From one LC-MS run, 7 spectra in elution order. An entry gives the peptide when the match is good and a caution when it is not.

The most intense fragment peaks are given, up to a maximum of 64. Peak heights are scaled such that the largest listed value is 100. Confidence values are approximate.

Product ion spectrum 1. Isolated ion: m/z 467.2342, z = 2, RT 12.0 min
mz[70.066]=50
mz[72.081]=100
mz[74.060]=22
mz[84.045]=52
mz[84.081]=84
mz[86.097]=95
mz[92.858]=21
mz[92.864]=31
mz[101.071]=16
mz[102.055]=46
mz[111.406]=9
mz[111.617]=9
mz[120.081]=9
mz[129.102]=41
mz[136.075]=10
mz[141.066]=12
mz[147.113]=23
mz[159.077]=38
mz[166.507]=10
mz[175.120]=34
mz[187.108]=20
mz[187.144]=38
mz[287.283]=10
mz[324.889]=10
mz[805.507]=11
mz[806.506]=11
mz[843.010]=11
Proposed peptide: no reliable match

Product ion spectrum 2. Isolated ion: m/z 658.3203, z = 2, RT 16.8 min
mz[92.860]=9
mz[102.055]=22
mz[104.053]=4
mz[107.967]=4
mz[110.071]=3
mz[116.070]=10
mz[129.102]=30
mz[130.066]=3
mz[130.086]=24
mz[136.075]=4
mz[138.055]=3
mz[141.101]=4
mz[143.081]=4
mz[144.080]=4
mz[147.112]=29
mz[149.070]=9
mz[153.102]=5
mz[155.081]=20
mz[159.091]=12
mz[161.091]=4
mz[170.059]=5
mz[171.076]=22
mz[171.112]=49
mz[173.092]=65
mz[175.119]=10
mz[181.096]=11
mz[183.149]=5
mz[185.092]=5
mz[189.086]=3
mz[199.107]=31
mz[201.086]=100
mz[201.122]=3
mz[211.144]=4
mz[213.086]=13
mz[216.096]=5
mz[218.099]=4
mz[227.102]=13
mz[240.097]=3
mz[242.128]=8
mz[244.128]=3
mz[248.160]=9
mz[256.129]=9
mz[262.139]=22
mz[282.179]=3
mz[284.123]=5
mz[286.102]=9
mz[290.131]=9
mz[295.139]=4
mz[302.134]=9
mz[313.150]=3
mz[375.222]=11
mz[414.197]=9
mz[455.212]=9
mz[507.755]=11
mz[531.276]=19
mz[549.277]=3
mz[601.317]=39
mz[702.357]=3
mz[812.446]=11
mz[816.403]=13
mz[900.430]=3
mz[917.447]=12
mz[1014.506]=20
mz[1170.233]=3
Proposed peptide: AETPTNTPELDK
Conf.: 99%
Could also be: none found
What each peak is:
- 102.055: imm E
- 129.102: y(1)-H2O
- 130.086: y(1)-NH3
- 147.112: y(1)
- 171.112: internal-TP-CO
- 173.092: a(2)
- 181.096: internal-TP-H2O
- 199.107: internal-TP
- 201.086: b(2)
- 216.096: internal-TN
- 227.102: internal-PE
- 244.128: y(2)-H2O
- 262.139: y(2)
- 284.123: b(3)-H2O
- 295.139: internal-PTN-H2O
- 302.134: b(3)
- 313.150: internal-PTN
- 375.222: y(3)
- 414.197: internal-TPTN
- 455.212: internal-PELD
- 507.755: y(9)++
- 549.277: y(10)-H2O++
- 601.317: y(5)
- 702.357: y(6)
- 816.403: y(7)
- 900.430: y(8)-NH3
- 917.447: y(8)
- 1014.506: y(9)

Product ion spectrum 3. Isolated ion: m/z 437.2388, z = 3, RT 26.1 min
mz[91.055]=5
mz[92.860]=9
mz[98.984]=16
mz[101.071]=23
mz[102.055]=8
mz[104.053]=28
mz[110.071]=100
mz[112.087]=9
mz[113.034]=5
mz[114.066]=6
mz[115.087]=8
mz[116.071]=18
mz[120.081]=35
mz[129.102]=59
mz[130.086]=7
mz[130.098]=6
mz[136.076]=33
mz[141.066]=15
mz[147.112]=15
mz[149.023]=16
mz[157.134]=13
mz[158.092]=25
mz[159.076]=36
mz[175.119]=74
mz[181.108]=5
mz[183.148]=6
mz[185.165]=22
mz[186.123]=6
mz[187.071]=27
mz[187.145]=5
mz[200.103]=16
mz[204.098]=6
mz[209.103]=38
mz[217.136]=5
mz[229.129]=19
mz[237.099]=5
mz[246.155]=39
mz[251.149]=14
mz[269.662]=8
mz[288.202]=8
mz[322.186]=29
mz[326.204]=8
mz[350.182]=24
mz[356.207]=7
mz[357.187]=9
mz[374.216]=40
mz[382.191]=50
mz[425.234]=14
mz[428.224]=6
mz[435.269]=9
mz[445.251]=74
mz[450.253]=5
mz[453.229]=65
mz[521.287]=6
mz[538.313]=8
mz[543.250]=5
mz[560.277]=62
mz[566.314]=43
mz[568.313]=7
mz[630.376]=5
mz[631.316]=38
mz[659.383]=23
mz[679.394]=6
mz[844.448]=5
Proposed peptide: MLHALIADAQAR
Conf.: 99%
Could also be: none found
What each peak is:
- 101.071: imm Q
- 104.053: imm M
- 110.071: imm H
- 112.087: imm R-NH3
- 158.092: y(1)-NH3
- 159.076: internal-AD-CO
- 175.119: y(1)
- 181.108: internal-HA-CO
- 187.071: internal-AD
- 200.103: internal-AQ
- 209.103: internal-HA
- 217.136: a(2)
- 229.129: y(2)-NH3
- 246.155: y(2)
- 251.149: internal-LH
- 322.186: internal-LHA
- 356.207: y(3)-H2O
- 357.187: y(3)-NH3
- 374.216: y(3)
- 382.191: b(3)
- 425.234: a(4)
- 428.224: y(4)-NH3
- 435.269: internal-LHAL
- 445.251: y(4)
- 453.229: b(4)
- 538.313: a(5)
- 543.250: y(5)-NH3
- 560.277: y(5)
- 566.314: b(5)
- 631.316: y(6)
- 679.394: b(6)

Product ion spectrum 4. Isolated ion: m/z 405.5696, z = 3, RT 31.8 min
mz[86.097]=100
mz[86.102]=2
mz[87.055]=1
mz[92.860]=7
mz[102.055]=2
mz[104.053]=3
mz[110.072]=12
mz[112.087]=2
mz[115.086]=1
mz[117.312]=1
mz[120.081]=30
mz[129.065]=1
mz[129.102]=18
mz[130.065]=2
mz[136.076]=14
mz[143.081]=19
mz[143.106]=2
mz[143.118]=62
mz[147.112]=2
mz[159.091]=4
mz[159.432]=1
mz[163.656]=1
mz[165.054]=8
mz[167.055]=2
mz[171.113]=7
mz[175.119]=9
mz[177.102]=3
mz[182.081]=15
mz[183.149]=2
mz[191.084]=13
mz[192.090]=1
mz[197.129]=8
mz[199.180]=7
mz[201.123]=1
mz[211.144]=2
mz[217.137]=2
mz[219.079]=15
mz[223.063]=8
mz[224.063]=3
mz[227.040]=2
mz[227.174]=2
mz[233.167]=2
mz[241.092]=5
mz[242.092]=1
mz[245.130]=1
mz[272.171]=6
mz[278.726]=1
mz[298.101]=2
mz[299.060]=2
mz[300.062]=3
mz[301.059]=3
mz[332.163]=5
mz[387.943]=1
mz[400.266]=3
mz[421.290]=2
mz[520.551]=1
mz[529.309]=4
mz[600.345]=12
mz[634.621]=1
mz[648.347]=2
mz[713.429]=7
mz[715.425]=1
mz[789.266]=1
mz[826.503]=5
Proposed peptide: GLSMLLAEKPR
Conf.: 99%
Could also be: none found
What each peak is:
- 86.097: imm L/I
- 102.055: imm E
- 104.053: imm M
- 112.087: imm R-NH3
- 143.118: a(2)
- 171.113: b(2)
- 175.119: y(1)
- 191.084: internal-SM-CO
- 192.090: internal-SM-CO iso1
- 199.180: internal-LL-CO
- 201.123: internal-LS
- 217.137: internal-ML-CO
- 219.079: internal-SM
- 227.174: internal-LL
- 245.130: internal-ML
- 272.171: y(2)
- 332.163: internal-LSM
- 400.266: y(3)
- 529.309: y(4)
- 600.345: y(5)
- 713.429: y(6)

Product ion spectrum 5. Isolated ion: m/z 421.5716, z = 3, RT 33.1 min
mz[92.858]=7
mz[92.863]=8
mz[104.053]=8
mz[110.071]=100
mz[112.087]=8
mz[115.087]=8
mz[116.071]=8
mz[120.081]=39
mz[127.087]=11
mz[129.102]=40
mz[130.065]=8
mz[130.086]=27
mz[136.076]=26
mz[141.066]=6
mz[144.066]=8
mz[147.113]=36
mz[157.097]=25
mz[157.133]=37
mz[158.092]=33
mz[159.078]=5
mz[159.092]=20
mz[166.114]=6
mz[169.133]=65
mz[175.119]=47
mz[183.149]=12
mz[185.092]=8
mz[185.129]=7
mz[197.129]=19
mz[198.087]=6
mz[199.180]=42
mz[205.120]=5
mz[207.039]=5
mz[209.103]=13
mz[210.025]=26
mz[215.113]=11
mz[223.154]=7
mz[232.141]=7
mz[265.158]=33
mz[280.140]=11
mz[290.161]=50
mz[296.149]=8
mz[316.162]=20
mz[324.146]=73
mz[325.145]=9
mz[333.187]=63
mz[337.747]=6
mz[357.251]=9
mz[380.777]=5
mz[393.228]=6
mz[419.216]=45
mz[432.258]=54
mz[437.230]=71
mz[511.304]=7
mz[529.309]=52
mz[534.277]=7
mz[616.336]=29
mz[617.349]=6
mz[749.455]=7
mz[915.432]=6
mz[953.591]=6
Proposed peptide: HWLPLSPVTGR
Conf.: 99%
Could also be: none found
What each peak is:
- 110.071: imm H
- 112.087: imm R-NH3
- 157.097: internal-SP-CO
- 158.092: y(1)-NH3
- 159.092: imm W
- 169.133: internal-PV-CO
- 175.119: y(1)
- 185.092: internal-SP
- 197.129: internal-PV
- 215.113: y(2)-NH3
- 232.141: y(2)
- 265.158: y(5)++
- 296.149: a(2)
- 316.162: y(3)-NH3
- 324.146: b(2)
- 333.187: y(3)
- 419.216: b(3)-H2O
- 432.258: y(4)
- 437.230: b(3)
- 511.304: y(5)-H2O
- 529.309: y(5)
- 534.277: b(4)
- 616.336: y(6)

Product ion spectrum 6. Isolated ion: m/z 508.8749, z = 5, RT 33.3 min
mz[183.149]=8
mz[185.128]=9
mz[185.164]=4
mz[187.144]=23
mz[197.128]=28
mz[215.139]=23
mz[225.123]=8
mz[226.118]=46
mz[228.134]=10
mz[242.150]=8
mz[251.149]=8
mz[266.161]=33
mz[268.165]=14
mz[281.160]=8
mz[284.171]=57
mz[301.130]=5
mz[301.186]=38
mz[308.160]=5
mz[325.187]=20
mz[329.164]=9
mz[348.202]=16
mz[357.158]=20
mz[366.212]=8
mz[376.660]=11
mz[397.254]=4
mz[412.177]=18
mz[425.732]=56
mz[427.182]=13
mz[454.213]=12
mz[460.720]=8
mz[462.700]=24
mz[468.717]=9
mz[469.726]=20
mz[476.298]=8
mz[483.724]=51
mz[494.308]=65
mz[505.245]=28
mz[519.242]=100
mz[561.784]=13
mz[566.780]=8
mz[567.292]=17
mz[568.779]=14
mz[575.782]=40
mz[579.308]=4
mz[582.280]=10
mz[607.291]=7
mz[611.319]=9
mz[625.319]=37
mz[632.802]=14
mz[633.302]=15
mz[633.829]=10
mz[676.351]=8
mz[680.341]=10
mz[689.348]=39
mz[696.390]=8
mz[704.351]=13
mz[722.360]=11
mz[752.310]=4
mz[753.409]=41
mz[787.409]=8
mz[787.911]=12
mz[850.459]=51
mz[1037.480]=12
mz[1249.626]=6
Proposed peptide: LTAYHEGGHALVQLTVPGAMPIHK
Conf.: 99%
Could also be: none found
What each peak is:
- 185.128: internal-AL
- 187.144: a(2)
- 197.128: b(2)-H2O
- 215.139: b(2)
- 226.118: internal-PGA
- 228.134: internal-VQ
- 242.150: internal-QL
- 251.149: internal-IH
- 266.161: y(2)-H2O
- 268.165: b(3)-H2O
- 284.171: y(2)
- 301.130: internal-YH
- 325.187: internal-VPGA
- 348.202: internal-PIH
- 357.158: internal-PGAM
- 397.254: y(3)
- 425.732: y(8)++
- 454.213: internal-PGAMP
- 476.298: y(4)-H2O
- 483.724: b(9)++
- 494.308: y(4)
- 519.242: b(10)++
- 566.780: b(11)-H2O++
- 567.292: internal-PGAMPI
- 575.782: b(11)++
- 625.319: b(12)++
- 680.341: b(13)-H2O++
- 689.348: b(13)++
- 696.390: y(6)
- 753.409: y(7)
- 787.409: b(15)-H2O++
- 787.911: b(15)-H2O++ iso1
- 850.459: y(8)
- 1037.480: b(10)
- 1249.626: b(12)

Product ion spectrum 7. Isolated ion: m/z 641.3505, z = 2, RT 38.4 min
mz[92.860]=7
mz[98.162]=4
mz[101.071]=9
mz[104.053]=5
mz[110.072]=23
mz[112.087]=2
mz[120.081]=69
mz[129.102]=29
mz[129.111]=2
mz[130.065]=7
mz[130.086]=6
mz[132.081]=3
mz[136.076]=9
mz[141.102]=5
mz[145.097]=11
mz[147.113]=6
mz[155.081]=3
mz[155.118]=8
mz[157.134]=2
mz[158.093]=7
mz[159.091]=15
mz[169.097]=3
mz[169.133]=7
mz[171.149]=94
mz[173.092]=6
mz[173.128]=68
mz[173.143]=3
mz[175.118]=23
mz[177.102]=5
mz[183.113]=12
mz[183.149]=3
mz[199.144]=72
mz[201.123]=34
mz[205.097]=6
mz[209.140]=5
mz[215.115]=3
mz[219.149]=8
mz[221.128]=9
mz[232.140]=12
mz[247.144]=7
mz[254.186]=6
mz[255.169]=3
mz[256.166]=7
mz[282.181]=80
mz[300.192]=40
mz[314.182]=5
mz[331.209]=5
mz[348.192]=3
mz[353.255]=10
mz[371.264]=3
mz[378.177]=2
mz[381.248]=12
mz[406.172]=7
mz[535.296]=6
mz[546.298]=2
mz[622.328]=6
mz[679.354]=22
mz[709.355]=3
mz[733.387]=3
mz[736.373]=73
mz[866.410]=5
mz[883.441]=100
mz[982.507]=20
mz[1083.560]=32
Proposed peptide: VVTVFGGSGFVGR
Conf.: 99%
Could also be: none found
What each peak is:
- 112.087: imm R-NH3
- 120.081: imm F
- 158.093: y(1)-NH3
- 171.149: a(2)
- 173.128: internal-VT-CO
- 175.118: y(1)
- 177.102: internal-FG-CO
- 183.113: internal-VT-H2O
- 199.144: b(2)
- 201.123: internal-VT
- 205.097: internal-FG
- 215.115: y(2)-NH3
- 219.149: internal-VF-CO
- 232.140: y(2)
- 247.144: internal-VF
- 282.181: b(3)-H2O
- 300.192: b(3)
- 314.182: y(3)-NH3
- 331.209: y(3)
- 348.192: internal-TVF
- 381.248: b(4)-H2O
- 535.296: y(5)
- 622.328: y(6)
- 679.354: y(7)
- 736.373: y(8)
- 866.410: y(9)-NH3
- 883.441: y(9)
- 982.507: y(10)
- 1083.560: y(11)

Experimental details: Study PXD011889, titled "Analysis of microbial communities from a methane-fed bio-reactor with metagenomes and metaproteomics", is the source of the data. Microbial communities from a methane-fed bioreactor using selenate as the electron acceptor were studied to link community members to methane oxidation and selenate reduction. Metagenomes from biological replicates served as the protein database for metaproteomic detection of expressed proteins. Urea lysis with sonication, reduction/alkylation, two-step trypsin digestion, high-pH reverse-phase fractionation pooled into four fractions; nanoLC (EASY-nLC 1000) C18 gradient, NSI, Q Exactive Plus data-dependent MS/MS (top 20). Conditions of this sample: organism: bioreactor microbial community (Methylocystis, Pseudoxanthomonas, Meiothermus); treatment: methane with selenate as electron acceptor. Proteins were subjected to digestion with trypsin. Instrument = Q Exactive Plus; fragmentation = HCD.